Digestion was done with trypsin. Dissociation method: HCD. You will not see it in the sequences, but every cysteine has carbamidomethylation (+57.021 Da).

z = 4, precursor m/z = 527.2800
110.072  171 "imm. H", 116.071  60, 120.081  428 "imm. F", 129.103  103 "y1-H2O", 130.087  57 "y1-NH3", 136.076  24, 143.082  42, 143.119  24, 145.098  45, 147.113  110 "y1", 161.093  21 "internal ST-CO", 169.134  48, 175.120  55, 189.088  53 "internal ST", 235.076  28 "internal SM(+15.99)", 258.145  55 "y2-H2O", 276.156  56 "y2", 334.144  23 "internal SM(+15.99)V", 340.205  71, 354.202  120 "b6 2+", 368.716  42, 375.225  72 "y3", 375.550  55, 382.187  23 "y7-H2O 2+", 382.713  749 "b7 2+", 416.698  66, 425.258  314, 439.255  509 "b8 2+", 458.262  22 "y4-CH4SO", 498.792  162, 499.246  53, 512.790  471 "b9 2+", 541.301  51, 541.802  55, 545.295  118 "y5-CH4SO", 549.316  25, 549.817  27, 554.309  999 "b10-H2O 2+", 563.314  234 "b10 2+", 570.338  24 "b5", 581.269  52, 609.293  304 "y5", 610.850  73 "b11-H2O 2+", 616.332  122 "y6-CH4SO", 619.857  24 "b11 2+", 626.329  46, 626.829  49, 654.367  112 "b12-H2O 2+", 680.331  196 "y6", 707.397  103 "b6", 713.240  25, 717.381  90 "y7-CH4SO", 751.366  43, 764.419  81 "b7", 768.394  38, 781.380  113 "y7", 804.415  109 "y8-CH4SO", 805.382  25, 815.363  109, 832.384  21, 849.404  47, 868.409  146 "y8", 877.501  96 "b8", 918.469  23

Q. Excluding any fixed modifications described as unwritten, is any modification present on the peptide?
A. Yes. Present: oxidation on M16.

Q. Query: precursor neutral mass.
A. The neutral mass is 2105.091 Da, from (m/z − 1.00728) × 4.

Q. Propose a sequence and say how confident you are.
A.
- VRVNTHGIFTISTASM(+15.99)VEK	highly likely, 90%